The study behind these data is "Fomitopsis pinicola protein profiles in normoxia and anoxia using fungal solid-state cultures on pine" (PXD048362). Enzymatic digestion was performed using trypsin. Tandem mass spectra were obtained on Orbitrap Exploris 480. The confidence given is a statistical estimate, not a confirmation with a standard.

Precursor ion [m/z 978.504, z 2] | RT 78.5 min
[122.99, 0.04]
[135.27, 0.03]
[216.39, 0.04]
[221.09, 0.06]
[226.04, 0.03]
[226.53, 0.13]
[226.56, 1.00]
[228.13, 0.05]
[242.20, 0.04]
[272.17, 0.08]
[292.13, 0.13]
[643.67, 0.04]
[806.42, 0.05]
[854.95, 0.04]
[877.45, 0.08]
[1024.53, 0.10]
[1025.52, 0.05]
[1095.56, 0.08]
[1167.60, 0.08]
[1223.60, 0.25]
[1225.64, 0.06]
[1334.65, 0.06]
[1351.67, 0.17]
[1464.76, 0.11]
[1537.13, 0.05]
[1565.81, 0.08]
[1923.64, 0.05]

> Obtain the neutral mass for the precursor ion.
1954.993 Da, where the mass equals 2 times (m/z − 1.00728).

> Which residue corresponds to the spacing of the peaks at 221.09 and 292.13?
The residue mass of alanine (A) is 71.04, which matches the gap of 71.04.

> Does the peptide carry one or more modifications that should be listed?
The answer is no.

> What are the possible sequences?
  YGAVTLQGAAFASQAFTPR [0.99]

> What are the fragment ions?
221.09 b2, 228.13 GAV internal, 272.17 y2, 292.13 b3, 806.42 y7, 877.45 y8, 1024.53 y9, 1095.56 y10, 1223.60 y12, 1334.65 y13-NH3, 1351.67 y13, 1464.76 y14, 1565.81 y15

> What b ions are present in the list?
b2 and b3.

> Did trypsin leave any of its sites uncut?
No, none.

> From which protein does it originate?
Beta-glucuronidase C-terminal domain-containing protein (FOMPIDRAFT_115130, S8FN45, Fomitopsis schrenkii), residues 225 to 243.